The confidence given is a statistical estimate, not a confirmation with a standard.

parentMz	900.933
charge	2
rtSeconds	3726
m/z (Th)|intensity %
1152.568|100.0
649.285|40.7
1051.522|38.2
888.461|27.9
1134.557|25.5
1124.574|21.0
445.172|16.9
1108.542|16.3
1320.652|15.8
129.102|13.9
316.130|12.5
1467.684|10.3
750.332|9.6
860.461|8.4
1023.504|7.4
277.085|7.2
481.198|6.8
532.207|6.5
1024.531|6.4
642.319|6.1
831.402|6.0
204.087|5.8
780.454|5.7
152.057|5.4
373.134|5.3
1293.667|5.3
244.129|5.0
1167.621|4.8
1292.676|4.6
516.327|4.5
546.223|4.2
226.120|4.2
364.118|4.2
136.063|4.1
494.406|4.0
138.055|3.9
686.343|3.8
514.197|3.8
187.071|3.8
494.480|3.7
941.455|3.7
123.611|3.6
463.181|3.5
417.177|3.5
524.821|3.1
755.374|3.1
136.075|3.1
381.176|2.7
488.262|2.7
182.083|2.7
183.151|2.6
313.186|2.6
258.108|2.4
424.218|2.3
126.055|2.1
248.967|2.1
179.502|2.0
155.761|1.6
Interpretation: DAADIRFVYTPAM[Oxidation]ESV
Confidence in the match: almost certain
Other candidates: none
Calculated monoisotopic mass: 1799.8400 Da; Explained intensity: 71%; Bonds covered: 9 of 15; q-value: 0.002; Protein match: Metalloproteinase inhibitor 1 (TIMP1, P01033); Location: 77-92; Organism: Homo sapiens; Precursor neutral mass: 1799.851 Da
Assigned peaks: Y immonium = 136.075 | b2 = 187.071 | b3 = 258.108 | int M[Oxidation]E = 277.085 | int PAM[Oxidation] = 316.130 | int M[Oxidation]ES = 364.118 | b4 = 373.134 | int TPAM[Oxidation] = 417.177 | int PAM[Oxidation]E = 445.172 | y4-H2O = 463.181 | y4 = 481.198 | int IRFV = 516.327 | int PAM[Oxidation]ES = 532.207 | b6 = 642.319 | y6 = 649.285 | y7 = 750.332 | a8 = 860.461 | b8 = 888.461 | b9 = 1051.522 | a10 = 1124.574 | b10-H2O = 1134.557 | b10 = 1152.568 | b12 = 1320.652 | b13 = 1467.684

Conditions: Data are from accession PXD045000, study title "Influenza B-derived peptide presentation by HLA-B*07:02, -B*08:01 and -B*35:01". The sample under study is from Homo sapiens. Conditions of this sample: strain: C1R.B*35:01; material: B-lymphoblastoid cells; genotype: transfected with HLA-B*35:01; treatment: uninfected; extract: HLA class I peptides immunopurified with W6/32 antibody; fraction: pool 8. The peptides went into the measurement without being digested by a protease. Mass spectrometer: Q Exactive.